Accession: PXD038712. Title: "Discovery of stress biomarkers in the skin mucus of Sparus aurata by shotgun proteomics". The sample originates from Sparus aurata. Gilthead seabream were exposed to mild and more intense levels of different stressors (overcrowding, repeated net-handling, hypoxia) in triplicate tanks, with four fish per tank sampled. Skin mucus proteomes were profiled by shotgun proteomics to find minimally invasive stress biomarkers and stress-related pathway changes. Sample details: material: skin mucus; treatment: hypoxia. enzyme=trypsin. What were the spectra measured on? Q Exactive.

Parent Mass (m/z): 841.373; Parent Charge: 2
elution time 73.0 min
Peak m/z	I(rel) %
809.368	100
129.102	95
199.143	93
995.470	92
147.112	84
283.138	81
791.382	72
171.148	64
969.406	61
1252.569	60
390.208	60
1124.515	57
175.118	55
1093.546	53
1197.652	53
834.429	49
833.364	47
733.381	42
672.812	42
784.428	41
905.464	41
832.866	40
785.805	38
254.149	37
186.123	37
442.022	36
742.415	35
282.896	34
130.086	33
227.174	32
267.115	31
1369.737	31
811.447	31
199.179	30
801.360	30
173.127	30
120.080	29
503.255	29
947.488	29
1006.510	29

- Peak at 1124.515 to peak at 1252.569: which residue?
  The residue matching the gap of 128.054 is glutamine (Q), residue mass 128.059.

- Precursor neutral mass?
  The m/z less the proton mass (1.00728), all multiplied by 2, is 1680.731 Da.

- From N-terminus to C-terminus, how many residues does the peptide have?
  15 residues in total.

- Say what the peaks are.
  y1 at 175.118 | y3 at 390.208 | y7 at 791.382 | y9 at 995.470 | y10 at 1124.515 | y11 at 1252.569 | b3 at 283.138 | precursor-64^2 at 809.368 | precursor-17^2 at 832.866 | imm. F at 120.080 | precursor-17^2+i at 833.364

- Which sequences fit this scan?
  * PGQM(+15.99)QEGFGC(+57.02)AITNR [99%]

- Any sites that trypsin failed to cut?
  Missed cleavages: none.

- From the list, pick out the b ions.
  b3.

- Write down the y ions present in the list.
  y1, y3, y7, y9, y10 and y11.

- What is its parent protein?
  SERPINE1 mRNA binding protein 1a (SERBP1, A0A671W122), residues 2 to 16.